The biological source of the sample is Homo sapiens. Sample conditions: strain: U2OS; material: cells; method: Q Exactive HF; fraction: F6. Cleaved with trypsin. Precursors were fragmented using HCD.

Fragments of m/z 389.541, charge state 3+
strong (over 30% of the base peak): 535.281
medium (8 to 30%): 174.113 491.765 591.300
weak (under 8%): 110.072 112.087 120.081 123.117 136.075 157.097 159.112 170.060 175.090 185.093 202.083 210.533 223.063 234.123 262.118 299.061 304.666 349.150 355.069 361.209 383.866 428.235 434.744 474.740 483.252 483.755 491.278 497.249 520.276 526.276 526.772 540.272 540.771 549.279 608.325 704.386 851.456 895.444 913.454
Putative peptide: PSNFLYNRR, probability 0.99
Mods: none | Theoretical neutral mass: 1165.5992 Da | Protein's organism: Homo sapiens | Measured neutral mass: 1165.601 Da | Order not shown by the fragments: Y6-R9
Peaks accounted for:
608.325 y4
304.666 y4++
361.209 y5++
434.744 y6++
491.765 y7++
535.281 y8++
185.093 b2
428.235 y3-NH3
591.300 y4-NH3
704.386 y5-NH3
851.456 y6-NH3
483.252 y7-NH3++
526.276 y8-H2O++
526.772 y8-NH3++
157.097 a2
383.866 precursor-NH3+++
202.083 internal-SN
234.123 internal-NF-CO
262.118 internal-NF
349.150 internal-SNF
112.087 R-NH3 immonium
120.081 F immonium
136.075 Y immonium
483.755 y7-NH3++ iso1